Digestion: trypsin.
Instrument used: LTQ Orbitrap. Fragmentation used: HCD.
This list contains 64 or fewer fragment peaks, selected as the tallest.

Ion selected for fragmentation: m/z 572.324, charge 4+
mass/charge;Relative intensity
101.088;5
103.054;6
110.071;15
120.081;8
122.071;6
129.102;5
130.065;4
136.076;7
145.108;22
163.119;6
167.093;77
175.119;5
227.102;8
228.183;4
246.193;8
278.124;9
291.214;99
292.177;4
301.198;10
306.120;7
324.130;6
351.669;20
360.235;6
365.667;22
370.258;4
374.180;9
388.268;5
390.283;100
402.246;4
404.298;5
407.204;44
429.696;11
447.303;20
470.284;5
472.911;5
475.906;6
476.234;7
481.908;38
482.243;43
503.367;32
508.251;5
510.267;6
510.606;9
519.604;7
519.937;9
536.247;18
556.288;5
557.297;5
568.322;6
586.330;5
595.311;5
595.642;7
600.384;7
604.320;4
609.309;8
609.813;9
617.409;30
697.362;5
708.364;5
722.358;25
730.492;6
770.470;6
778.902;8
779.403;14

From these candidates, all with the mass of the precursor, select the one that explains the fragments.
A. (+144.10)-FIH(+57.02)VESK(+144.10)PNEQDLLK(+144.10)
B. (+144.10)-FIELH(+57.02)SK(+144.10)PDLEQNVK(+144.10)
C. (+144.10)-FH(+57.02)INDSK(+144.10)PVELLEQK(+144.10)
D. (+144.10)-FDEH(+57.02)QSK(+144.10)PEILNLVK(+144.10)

Choose D, (+144.10)-FDEH(+57.02)QSK(+144.10)PEILNLVK(+144.10).

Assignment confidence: good
Fragment matches:
110.071,imm(H)
120.081,imm(F)
145.108,tag ion
227.102,internal PE
291.214,y1
292.177,b1
306.120,internal EH(+57.02)-H2O
324.130,internal EH(+57.02)
360.235,internal SK(+144.10)
365.667,b4++
370.258,internal K(+144.10)P
390.283,y2
407.204,b2
429.696,b5++
481.908,b9+++
482.243,b9+++ isotope
503.367,y3
508.251,a3
519.604,b10+++
519.937,b10+++ isotope
536.247,b3
557.297,b11+++
586.330,internal SK(+144.10)PE
595.311,b12+++
595.642,b12+++ isotope
600.384,y4-NH3
609.309,b7++
609.813,b7++ isotope
617.409,y4
722.358,b9++
730.492,y5
770.470,y11-NH3++
778.902,b10++
779.403,b10++ isotope